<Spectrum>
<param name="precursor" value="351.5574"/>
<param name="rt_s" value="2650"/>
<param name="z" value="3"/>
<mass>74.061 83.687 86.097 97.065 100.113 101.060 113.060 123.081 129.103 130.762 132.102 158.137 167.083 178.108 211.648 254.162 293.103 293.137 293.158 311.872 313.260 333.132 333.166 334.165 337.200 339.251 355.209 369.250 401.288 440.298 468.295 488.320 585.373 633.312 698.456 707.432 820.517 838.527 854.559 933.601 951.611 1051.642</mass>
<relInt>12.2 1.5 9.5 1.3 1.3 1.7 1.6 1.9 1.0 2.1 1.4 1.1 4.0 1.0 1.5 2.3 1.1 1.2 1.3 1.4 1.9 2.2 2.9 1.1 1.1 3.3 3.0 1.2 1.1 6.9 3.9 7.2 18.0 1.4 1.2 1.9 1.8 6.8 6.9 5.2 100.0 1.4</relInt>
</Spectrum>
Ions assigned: y8+ at 951.611, y5+ at 585.373, a1+ at 74.061, immonium L/I at 86.097, y4+ at 488.320, a4+ at 440.298, y7+ at 854.559, y8-H2O+ at 933.601, b4+ at 468.295, b3+ at 355.209, internal PR at 254.162, internal PRIPSR at 707.432, y1+ at 132.102, y6+ at 698.456, y3+ at 401.288, b3-H2O+ at 337.200, b3++ at 178.108
Proposed peptide: TPRIPSRLL [99%]
Modified residues: none | Elemental formula: C47H85N15O12 | Calculated monoisotopic mass: 1051.6502 Da | Bonds covered: 7 of 8

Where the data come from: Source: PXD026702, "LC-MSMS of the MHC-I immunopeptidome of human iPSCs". This one is from Homo sapiens. Conditions of this sample: strain: hiPSC22; material: cells; treatment: interferon gamma; dose: 40 ng/mL; time: 72 hours; extract: MHC class I immunoprecipitation (W6/32). No enzymatic digestion preceded the measurement of these peptides. The data come from Q Exactive HF.